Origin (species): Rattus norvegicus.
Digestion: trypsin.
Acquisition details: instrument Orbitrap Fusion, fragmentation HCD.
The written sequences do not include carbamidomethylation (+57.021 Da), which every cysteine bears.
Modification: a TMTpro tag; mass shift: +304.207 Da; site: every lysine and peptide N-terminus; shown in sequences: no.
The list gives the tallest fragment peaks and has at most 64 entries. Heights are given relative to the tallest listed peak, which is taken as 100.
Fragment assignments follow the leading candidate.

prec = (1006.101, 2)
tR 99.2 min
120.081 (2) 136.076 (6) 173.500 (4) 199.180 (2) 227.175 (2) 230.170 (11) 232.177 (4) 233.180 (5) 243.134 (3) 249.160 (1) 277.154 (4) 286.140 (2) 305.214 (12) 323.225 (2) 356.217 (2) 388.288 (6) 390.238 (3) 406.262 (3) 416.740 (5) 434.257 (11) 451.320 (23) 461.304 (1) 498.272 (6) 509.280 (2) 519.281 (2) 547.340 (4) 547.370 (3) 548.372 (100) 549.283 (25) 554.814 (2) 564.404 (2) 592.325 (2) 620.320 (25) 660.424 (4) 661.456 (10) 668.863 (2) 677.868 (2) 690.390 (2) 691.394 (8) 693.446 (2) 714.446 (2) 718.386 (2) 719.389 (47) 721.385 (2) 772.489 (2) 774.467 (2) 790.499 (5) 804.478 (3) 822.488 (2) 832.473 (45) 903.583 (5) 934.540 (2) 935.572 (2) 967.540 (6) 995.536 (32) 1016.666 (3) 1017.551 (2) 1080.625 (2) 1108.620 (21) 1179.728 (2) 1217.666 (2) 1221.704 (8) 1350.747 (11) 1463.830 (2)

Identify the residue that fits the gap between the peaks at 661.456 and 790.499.
Observed 129.043, residue mass 129.043, matched to glutamate (E).

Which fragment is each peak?
451.320 = y1 +K, 548.372 = y2 +P, 661.456 = y3 +I, 790.499 = y4 +E, 903.583 = y5 +L, 1016.666 = y6 +L, 1179.728 = y7 +Y, 434.257 = b1 +E, 549.283 = b2 +D, 620.320 = b3 +A, 719.389 = b4 +V, 832.473 = b5 +L, 995.536 = b6 +Y, 1108.620 = b7 +L, 1221.704 = b8 +L, 1350.747 = b9 +E, 1463.830 = b10 +I, 772.489 = y4-H2O, 406.262 = a1, 592.325 = a3, 691.394 = a4, 804.478 = a5, 967.540 = a6, 1080.625 = a7, 199.180 = int. LL-CO, 227.175 = int. LL, 243.134 = int. LE, 249.160 = int. LY-CO, 277.154 = int. LY, 286.140 = int. DAV, 356.217 = int. LLE, 390.238 = int. LYL, 519.281 = int. YLLE, 136.076 = Y immonium, 305.214 = whole tag

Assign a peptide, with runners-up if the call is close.
EDAVLYLLEIPK - 99%

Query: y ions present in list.
y1, y2, y3, y4, y5, y6 and y7.

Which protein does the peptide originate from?
Tight junction protein 2 (Tjp2, A0ABK0LFN1), residues 617 to 628 (not unique: other genes encoding it, 2).

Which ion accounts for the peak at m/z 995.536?
The peak at m/z 995.536 is b6: the first 6 residues (EDAVLY), charge 1+.

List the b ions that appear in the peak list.
b1, b2, b3, b4, b5, b6, b7, b8, b9 and b10.